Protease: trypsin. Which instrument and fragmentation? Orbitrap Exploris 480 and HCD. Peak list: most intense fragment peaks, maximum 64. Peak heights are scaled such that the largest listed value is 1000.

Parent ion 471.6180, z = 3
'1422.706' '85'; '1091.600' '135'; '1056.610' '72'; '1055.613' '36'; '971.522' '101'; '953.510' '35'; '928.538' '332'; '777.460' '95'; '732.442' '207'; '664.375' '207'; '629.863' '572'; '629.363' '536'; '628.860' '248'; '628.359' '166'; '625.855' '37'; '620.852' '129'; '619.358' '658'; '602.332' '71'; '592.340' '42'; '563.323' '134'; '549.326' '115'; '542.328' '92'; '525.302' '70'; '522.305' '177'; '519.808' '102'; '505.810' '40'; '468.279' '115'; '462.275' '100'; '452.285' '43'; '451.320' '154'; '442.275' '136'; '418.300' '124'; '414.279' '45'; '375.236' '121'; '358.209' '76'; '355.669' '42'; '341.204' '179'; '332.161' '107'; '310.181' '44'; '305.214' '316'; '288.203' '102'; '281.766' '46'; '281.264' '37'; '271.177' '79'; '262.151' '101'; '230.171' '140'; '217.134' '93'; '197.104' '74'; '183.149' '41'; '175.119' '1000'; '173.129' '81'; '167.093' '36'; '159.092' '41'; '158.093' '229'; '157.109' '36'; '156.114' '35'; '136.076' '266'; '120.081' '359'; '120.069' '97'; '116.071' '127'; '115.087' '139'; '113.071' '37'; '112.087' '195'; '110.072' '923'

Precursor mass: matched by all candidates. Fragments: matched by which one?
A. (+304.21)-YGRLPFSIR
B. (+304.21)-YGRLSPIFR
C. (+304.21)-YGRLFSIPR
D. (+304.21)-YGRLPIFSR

Option A, (+304.21)-YGRLPFSIR.

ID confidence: 99%
Marked peaks: 175.119 y1, 619.358 y5, 120.081 imm. F, 928.538 y8-NH3, 305.214 intact tag, 136.076 imm. Y, 158.093 y1-NH3, 732.442 y6, 664.375 b3-NH3, 112.087 imm. R-NH3, 341.204 b3²⁺, 522.305 y4, 563.323 b7²⁺, 375.236 y3, 468.279 b1, 332.161 PFS internal, 288.203 y2, 519.808 b6²⁺, 777.460 b4-NH3, 271.177 y2-NH3, 358.209 y3-NH3, 602.332 y5-NH3, 525.302 b2, 310.181 y5²⁺, 157.109 y1-H2O